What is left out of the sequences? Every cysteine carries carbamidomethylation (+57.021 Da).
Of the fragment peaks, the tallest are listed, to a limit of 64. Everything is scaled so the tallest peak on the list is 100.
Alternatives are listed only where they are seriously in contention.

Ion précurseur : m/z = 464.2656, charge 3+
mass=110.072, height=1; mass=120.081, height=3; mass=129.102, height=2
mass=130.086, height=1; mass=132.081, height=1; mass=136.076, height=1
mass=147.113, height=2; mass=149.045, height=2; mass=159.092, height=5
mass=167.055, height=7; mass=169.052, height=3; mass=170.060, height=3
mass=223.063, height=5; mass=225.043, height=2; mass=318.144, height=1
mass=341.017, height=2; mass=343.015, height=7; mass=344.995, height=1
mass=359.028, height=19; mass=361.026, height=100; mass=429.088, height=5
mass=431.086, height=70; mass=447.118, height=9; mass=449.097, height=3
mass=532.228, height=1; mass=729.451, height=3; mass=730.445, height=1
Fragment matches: y1 +K = 147.113 | y7 = 729.451 | y1-H2O = 129.102 | y1-NH3 = 130.086 | b4-NH3 = 532.228 | Imm-H = 110.072 | Imm-W = 159.092
Matches:
1. WPQHLPTAVTIK | 0.60
2. another sequence or form | 0.40
Observed mass: 1389.775 Da

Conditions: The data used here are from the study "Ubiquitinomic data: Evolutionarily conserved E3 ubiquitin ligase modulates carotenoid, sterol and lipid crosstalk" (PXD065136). The sample analysed here came from Phaffia rhodozyma. The digest was prepared with trypsin. For these measurements the instrument was Q Exactive HF-X and fragmentation was done by HCD.